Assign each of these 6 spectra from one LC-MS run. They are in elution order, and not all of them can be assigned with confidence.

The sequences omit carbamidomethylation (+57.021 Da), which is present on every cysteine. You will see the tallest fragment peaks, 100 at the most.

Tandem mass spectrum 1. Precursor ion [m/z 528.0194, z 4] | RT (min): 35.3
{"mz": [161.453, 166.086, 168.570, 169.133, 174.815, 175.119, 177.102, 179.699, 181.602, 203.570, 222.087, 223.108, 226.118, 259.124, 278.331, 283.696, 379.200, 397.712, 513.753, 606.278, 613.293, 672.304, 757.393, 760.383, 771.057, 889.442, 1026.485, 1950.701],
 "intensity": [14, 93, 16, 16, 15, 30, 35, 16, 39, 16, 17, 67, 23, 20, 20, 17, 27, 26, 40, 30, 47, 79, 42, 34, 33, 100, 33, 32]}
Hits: {"AERNSNLVGAAHEELQQSR": "90%"}
Identified fragments: 889.44 [y7], 672.30 [b6], 613.29 [y11++], 513.75 [y8++], 760.38 [y6], 1026.49 [y8], 175.12 [y1]

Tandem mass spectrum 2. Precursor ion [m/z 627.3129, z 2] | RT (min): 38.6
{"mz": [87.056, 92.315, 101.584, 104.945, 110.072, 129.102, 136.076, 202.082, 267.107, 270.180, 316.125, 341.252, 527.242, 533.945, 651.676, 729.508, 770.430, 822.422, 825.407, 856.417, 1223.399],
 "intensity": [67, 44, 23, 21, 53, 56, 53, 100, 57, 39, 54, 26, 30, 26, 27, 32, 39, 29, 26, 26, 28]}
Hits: {"NSNLVGAAHEEL": "75%"}
Identified fragments: 202.08 [b2], 87.06 [a1], 316.13 [b3], 110.07 [immonium H], 270.18 [internal LVG], 527.24 [y4], 825.41 [y8]

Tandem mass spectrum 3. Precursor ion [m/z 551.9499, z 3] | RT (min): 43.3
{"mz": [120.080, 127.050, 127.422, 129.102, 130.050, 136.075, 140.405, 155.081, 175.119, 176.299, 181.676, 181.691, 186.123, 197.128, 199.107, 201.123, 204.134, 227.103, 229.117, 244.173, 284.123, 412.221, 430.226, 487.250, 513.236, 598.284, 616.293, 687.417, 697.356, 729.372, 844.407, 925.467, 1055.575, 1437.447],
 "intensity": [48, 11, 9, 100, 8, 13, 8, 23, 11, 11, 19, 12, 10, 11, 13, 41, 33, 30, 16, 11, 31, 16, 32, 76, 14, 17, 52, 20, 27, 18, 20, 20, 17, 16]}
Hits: {"GDLKGPEIDIEGPEGK": "90%"}
Identified fragments: 129.10 [y1-H2O], 487.25 [y5], 616.29 [y6], 204.13 [y2], 430.23 [y4], 284.12 [internal GPE], 697.36 [b7], 925.47 [b9], 844.41 [y8], 729.37 [y7], 598.28 [y6-H2O], 412.22 [y4-H2O], 199.11 [b4-NH3++], 186.12 [y2-H2O]

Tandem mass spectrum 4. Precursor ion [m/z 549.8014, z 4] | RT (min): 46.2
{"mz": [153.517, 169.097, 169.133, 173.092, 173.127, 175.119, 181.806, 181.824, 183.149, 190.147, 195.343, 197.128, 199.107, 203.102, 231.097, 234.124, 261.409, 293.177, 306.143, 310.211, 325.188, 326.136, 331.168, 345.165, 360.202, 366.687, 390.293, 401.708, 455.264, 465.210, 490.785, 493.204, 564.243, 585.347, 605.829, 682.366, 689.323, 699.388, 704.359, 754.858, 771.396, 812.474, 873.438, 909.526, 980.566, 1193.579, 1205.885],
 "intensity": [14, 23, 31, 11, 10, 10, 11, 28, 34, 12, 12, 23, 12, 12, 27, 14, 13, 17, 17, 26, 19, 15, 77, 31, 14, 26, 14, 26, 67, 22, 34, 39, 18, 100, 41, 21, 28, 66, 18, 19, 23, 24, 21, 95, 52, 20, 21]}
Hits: {"APEEHPVLLTEAPLNPKANR": "99%"}
Identified fragments: 585.35 [y5], 909.53 [y8], 455.26 [y8++], 699.39 [y6], 980.57 [y9], 605.83 [y11++], 493.20 [internal PEEH], 490.79 [y9++], 169.13 [internal PV-CO], 689.32 [internal PEEHPV], 231.10 [internal TE], 310.21 [internal PVL], 812.47 [y7], 169.10 [b2], 197.13 [internal PV], 682.37 [y6-NH3], 873.44 [b8], 325.19 [internal PLN], 564.24 [b5], 293.18 [y5++], 360.20 [y3], 203.10 [internal TE-CO], 175.12 [y1]

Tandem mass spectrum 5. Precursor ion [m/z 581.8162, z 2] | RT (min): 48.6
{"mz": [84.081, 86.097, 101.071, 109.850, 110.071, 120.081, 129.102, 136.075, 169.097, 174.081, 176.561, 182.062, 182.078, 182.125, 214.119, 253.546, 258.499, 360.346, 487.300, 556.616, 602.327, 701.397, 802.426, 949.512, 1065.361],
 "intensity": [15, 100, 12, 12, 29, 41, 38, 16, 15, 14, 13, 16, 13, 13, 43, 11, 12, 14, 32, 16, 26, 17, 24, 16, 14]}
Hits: {"VNFTVDQIRA": "90%"}
Identified fragments: 86.10 [immonium L/I], 214.12 [b2], 120.08 [immonium F], 487.30 [y4], 602.33 [y5], 701.40 [y6], 949.51 [y8], 101.07 [immonium Q]

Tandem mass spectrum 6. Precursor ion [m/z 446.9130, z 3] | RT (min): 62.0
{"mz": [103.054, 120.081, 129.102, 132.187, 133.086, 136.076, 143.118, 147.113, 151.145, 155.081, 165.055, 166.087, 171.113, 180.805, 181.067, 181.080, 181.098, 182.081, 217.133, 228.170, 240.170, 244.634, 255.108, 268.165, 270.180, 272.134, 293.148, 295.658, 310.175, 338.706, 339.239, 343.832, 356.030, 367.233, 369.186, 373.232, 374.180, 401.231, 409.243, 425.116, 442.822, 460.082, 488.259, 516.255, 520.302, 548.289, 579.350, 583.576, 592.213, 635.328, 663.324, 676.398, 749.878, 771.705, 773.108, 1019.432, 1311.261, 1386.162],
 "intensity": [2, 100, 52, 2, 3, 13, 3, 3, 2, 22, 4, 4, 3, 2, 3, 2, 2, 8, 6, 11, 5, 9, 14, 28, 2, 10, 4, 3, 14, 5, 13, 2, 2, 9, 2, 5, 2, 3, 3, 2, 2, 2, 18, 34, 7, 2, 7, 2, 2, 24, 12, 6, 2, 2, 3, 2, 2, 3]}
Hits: {"DRPFFPGLVKY": "99%"}
Identified fragments: 120.08 [immonium F], 516.26 [b4], 268.17 [internal PGL], 635.33 [a5], 155.08 [internal PG], 488.26 [a4], 255.11 [b2-NH3], 310.18 [y2], 136.08 [immonium Y], 663.32 [b5], 228.17 [internal VK], 272.13 [b2], 367.23 [internal PGLV], 182.08 [y1], 579.35 [y5], 676.40 [y6], 338.71 [y6++], 293.15 [y2-NH3], 401.23 [internal RPF], 409.24 [y3], 143.12 [internal GL-CO], 171.11 [internal GL], 369.19 [b3], 270.18 [internal GLV]

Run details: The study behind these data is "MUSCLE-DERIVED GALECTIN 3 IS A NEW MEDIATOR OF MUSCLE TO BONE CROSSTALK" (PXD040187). Source organism: Mus musculus. Enzyme: trypsin. Spectra from Q Exactive.